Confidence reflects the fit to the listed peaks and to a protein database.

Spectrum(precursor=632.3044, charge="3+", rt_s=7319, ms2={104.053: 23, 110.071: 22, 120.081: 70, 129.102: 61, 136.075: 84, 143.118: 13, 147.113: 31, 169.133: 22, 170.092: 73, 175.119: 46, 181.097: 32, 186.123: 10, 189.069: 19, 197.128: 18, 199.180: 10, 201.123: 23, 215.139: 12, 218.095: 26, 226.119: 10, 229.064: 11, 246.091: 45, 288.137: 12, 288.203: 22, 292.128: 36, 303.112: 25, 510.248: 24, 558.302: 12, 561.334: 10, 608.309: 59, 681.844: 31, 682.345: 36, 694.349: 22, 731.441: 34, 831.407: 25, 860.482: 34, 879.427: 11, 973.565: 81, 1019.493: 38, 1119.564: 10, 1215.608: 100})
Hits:
#1 NMGMVFPVSTHNYELR	99%
Modified residues: none
Formula: C83H127N23O24S2
Theoretical neutral mass: 1893.8866 Da
Error: +2.5 ppm
Intensity explained: 61%
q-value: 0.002
Observed mass: 1893.891 Da
Cleavage: one end was not made by the enzyme
Residues the ladder does not order: N1-M2, M4-V5, P7-V8, S9-T10, N12-E14
Fragment matches: 104.053 imm(M), 110.071 imm(H), 120.081 imm(F), 136.075 imm(Y), 169.133 int PV-28, 175.119 y1, 189.069 int MG, 197.128 int PV, 218.095 a2, 229.064 b2-17, 246.091 b2, 288.137 int GMV, 288.203 y2, 303.112 b3, 510.248 y8^2+, 608.309 y10^2+, 681.844 y11^2+, 682.345 y11^2+ M+1, 694.349 y5, 831.407 y6, 1019.493 y8, 1215.608 y10

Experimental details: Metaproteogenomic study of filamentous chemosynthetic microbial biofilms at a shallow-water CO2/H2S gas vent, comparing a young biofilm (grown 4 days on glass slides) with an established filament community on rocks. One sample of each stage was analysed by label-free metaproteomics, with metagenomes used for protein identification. Sample conditions: organism: microbial mat metagenome (Epsilon- and Gammaproteobacteria); material: filamentous microbial biofilm; setting: shallow-water marine gas vent, about 3 m depth; extract: total protein, Laemmli buffer and urea, in-gel trypsin digest; method: label-free nanoLC-MS/MS, C18, Q Exactive HF, data-dependent acquisition. The enzyme used for digestion was trypsin.